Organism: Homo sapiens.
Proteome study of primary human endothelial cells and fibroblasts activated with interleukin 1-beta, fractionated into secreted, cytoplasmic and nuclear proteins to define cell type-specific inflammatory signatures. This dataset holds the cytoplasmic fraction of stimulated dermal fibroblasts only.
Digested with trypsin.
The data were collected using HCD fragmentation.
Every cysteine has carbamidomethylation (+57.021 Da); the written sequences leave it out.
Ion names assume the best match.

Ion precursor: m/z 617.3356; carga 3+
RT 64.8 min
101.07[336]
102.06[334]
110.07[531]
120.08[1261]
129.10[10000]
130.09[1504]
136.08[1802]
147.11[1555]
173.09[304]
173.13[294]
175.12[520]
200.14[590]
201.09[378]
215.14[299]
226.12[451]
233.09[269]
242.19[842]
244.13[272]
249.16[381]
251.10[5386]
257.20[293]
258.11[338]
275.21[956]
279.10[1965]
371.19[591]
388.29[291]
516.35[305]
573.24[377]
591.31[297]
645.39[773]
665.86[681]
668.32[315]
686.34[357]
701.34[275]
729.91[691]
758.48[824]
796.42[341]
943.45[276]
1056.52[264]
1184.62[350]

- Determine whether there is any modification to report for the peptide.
  No reportable modification.

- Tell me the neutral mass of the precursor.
  Applying (m/z − 1.00728) × 3 yields 1848.985 Da.

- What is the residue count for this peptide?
  Residue count: 15.

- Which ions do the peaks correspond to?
  147.11 [y1+ +K]; 275.21 [y2+ +K]; 388.29 [y3+ +I]; 516.35 [y4+ +Q]; 645.39 [y5+ +E]; 758.48 [y6+ +L]; 665.86 [y11++]; 729.91 [y12++ +K]; 279.10 [b2+ +DY]; 591.31 [b5+ +IKA]; 129.10 [y1-H2O+]; 130.09 [y1-NH3+]; 257.20 [y2-H2O+]; 251.10 [a2+]; 173.09 [AE-CO internal]; 200.14 [KA internal]; 201.09 [AE internal]; 242.19 [IK internal]; 244.13 [DK internal]; 258.11 [EQ internal]; 371.19 [LEQ internal]; 101.07 [imm Q]; 102.06 [imm E]; 136.08 [imm Y]

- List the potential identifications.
  1. DYIKAEEDKLEQIKK	0.99